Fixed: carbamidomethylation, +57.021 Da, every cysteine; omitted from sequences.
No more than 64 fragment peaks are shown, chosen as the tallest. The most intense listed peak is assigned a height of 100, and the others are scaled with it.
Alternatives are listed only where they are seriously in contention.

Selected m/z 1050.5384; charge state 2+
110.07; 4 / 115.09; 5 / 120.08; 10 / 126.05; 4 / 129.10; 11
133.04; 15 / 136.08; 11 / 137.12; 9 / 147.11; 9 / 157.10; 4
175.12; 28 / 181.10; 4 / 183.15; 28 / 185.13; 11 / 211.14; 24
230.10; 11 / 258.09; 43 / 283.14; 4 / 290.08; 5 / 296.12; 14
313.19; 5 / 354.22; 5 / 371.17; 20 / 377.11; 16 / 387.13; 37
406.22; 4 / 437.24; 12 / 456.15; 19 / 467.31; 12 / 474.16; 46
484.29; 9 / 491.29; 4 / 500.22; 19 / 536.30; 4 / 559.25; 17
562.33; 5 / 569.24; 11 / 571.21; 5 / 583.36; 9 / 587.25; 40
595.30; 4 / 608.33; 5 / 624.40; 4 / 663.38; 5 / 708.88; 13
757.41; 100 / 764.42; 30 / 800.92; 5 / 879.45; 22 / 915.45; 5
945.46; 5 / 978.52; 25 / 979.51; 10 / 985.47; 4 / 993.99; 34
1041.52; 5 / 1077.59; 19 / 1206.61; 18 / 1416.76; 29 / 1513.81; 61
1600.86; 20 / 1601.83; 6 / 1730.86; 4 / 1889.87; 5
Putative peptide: IPCESPPLEVVDTTASTKR - 0.99
Modified residues: only the fixed ones; Bond coverage: 14 of 18; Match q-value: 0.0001; Protein: Proliferation marker protein Ki-67 (MKI67, P46013); Position in protein: 2704-2722; Measured neutral mass: 2099.062 Da
Peaks accounted for:
| m/z | ion |
|---|---|
| 175.12 | y1 +R |
| 491.29 | y4 +STK |
| 562.33 | y5 +A |
| 663.38 | y6 +T |
| 764.42 | y7 +T |
| 879.45 | y8 +D |
| 978.52 | y9 +V |
| 1077.59 | y10 +V |
| 1416.76 | y13 +PLE |
| 708.88 | y13++ |
| 1513.81 | y14 +P |
| 757.41 | y14++ |
| 1600.86 | y15 +S |
| 800.92 | y15++ |
| 945.46 | y17++ +CE |
| 993.99 | y18++ +P |
| 211.14 | b2 +IP |
| 371.17 | b3 +C |
| 500.22 | b4 +E |
| 587.25 | b5 +S |
| 985.47 | y18-NH3++ |
| 569.24 | b5-H2O |
| 183.15 | a2 |
| 559.25 | a5 |
| 1041.52 | p-H2O++ |
| 230.10 | internal-PC-CO |
| 258.09 | internal-PC |
| 290.08 | internal-CE |
| 377.11 | internal-CES |
| 387.13 | internal-PCE |
| 437.24 | internal-PPLE |
| 474.16 | internal-PCES |
| 536.30 | internal-PPLEV |
| 571.21 | internal-PCESP |
| 133.04 | immonium C(cam) |

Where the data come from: The analysed material came from Homo sapiens. The proteins had been digested by trypsin. Instrument = Q Exactive; fragmentation = HCD.